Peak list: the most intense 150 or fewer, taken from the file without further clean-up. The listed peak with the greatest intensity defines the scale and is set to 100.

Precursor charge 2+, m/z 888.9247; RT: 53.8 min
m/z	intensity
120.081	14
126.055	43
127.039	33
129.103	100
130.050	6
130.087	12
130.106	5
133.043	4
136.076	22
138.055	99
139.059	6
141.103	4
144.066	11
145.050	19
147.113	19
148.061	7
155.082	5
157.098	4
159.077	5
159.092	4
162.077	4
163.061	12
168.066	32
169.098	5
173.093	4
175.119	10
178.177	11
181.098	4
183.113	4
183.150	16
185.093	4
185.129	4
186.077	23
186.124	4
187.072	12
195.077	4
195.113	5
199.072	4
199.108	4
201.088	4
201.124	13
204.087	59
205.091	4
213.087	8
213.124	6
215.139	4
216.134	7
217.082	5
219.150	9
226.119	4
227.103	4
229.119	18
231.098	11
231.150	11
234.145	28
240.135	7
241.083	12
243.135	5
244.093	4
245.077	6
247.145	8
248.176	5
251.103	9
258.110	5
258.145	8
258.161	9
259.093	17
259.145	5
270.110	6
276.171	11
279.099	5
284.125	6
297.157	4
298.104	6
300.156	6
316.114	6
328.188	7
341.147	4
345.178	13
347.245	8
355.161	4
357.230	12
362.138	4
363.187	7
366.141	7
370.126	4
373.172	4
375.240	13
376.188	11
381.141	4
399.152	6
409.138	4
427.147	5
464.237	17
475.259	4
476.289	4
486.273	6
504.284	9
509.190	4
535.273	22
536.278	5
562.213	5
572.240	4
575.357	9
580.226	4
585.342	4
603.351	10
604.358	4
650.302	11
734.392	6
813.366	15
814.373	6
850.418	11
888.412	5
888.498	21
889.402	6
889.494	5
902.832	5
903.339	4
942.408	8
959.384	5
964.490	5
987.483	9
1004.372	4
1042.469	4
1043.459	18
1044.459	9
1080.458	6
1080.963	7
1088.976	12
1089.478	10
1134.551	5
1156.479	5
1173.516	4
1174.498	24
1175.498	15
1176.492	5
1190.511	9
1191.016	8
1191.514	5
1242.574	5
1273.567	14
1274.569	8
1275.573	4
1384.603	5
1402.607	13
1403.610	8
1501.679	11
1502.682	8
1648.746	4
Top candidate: KFVEVMTEYN[Deamidated]ATQ[Deamidated]SK
Confidence in the match: confident, 99%
Modifications: deamidation on N10 and deamidation on Q13
Formula: C78H121N17O28S
Theoretical neutral mass: 1775.8288 Da
Error: +3.4 ppm
Explained intensity: 41%
Cleavages seen: 14 of 14
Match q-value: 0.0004
Fragment assignments:
ion	m/z
immonium F	120.081
y1-H2O	129.103
y1-NH3	130.087
y1-H2O isotope	130.106
immonium Y	136.076
y1	147.113
y2-H2O	216.134
y2	234.145
a2	248.176
b2-H2O	258.161
b2-NH3	259.145
b2	276.171
int VEV	328.188
y3-H2O	345.178
a3	347.245
b3-H2O	357.230
int MTE	362.138
y3	363.187
b3	375.240
int FVE	376.188
y4	464.237
int FVEV	475.259
a4	476.289
b4-H2O	486.273
b4	504.284
int TEYN[Deamidated]	509.190
y5	535.273
y5 isotope	536.278
a5	575.357
b5-H2O	585.342
b5	603.351
b5 isotope	604.358
y6	650.302
b6	734.392
y7	813.366
y7 isotope	814.373
y8	942.408
b8	964.490
y9	1043.459
y9 isotope	1044.459
y10-H2O	1156.479
y10	1174.498
y10 isotope	1175.498
y10 2nd isotope	1176.492
b10	1242.574
y11	1273.567
y11 isotope	1274.569
y11 2nd isotope	1275.573
y12-H2O	1384.603
y12	1402.607
y12 isotope	1403.610
y13	1501.679
y13 isotope	1502.682
y14	1648.746

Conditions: Experimental condition: organism: Mus musculus; material: brain; treatment: sialidase. Protease for the digest: trypsin. Fragmentation by HCD; spectra measured on Orbitrap Fusion Lumos.